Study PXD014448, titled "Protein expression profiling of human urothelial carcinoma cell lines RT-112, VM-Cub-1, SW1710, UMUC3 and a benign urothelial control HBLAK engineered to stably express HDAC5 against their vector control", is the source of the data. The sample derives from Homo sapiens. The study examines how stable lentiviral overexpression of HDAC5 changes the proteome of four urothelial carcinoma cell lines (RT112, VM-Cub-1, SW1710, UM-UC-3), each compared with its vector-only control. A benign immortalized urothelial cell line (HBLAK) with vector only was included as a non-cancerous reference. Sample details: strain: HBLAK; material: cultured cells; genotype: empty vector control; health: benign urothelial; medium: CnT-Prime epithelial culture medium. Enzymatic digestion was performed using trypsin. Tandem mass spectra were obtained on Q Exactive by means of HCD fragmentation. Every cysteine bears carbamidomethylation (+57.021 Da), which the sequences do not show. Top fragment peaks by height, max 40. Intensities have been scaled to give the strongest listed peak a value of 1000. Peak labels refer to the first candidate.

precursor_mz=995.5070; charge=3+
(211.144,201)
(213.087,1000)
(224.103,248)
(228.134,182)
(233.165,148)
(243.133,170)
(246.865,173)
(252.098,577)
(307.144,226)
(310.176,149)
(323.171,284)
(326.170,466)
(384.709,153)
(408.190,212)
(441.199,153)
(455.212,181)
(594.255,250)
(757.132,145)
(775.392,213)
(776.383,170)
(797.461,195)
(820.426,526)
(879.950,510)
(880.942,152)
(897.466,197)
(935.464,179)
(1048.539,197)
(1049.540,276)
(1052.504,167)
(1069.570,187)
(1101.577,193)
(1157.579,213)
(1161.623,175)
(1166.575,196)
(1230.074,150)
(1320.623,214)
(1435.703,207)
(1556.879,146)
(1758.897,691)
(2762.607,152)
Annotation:
y2 +CK: 307.14
y3 +T: 408.19
y5 +GE: 594.26
y7 +IL: 820.43
y8 +D: 935.46
y9 +L: 1048.54
y10 +I: 1161.62
y15: 1758.90
y15++: 879.95
internal PDI: 326.17
internal PDIE: 455.21
Best candidate: VTPDIEESLLEPENEKILDILGETCK
ID confidence: probable
Molecular formula: C129H214N30O48S
Calculated mass: 2983.4948 Da
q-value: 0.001
Protein: Scaffold attachment factor B2 (SAFB2, Q14151)
Protein positions: 200-225